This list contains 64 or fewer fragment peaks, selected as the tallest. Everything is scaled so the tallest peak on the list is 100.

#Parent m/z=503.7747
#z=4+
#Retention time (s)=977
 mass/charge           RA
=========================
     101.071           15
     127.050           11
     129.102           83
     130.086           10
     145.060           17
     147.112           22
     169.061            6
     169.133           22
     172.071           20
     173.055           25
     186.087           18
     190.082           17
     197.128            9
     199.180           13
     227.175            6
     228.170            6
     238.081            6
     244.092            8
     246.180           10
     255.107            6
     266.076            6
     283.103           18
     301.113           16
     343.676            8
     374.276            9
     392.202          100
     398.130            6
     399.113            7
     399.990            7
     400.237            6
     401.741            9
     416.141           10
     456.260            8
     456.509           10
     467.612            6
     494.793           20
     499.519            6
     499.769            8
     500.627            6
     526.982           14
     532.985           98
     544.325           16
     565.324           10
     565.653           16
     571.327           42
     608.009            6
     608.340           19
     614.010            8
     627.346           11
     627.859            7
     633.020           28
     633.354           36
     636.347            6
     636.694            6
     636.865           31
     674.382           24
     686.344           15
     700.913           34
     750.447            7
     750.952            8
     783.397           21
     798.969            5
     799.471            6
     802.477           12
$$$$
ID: N[Deamidated]GQDPVKGQVSVKGQDKVK - very likely, 90% / NGQ[Deamidated]DPVKGQVSVKGQDKVK - long shot, 5%
The site of the modification is ambiguous.
PTMs: deamidation on N1; Formula: C85H146N26O30; Precursor mass error: -0.1 ppm; Explained intensity: 67%; Backbone bonds with an ion: 14 of 18; Protein's organism: Homo sapiens; Precursor neutral mass: 2011.070 Da
Labelled peaks for the leading candidate:
- Q immonium, 101.071
- y(1)-H2O, 129.102
- y(1)-NH3, 130.086
- a(2), 145.060
- y(1), 147.112
- int. PV-CO, 169.133
- b(2), 173.055
- int. GQ, 186.087
- int. PV, 197.128
- y(2)-H2O, 228.170
- int. QD, 244.092
- y(2), 246.180
- b(3)-H2O, 283.103
- b(3), 301.113
- y(3), 374.276
- b(4)-H2O, 398.130
- b(4)-NH3, 399.113
- y(7)++, 401.741
- b(4), 416.141
- y(13)+++, 467.612
- y(9)++, 494.793
- precursor-NH3++++, 499.519
- precursor-NH3++++ M+1, 499.769
- y(15)+++, 532.985
- y(10)++, 544.325
- y(16)+++, 571.327
- y(17)+++, 614.010
- y(12)-H2O++, 627.859
- y(18)+++, 633.020
- y(18)+++ M+1, 633.354
- y(12)++, 636.865
- y(6), 674.382
- y(13)++, 700.913
- y(14)++, 750.447
- y(14)++ M+1, 750.952
- y(15)++, 798.969
- y(15)++ M+1, 799.471
- y(7), 802.477

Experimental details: The origin of the sample is Homo sapiens. Fragmentation by HCD.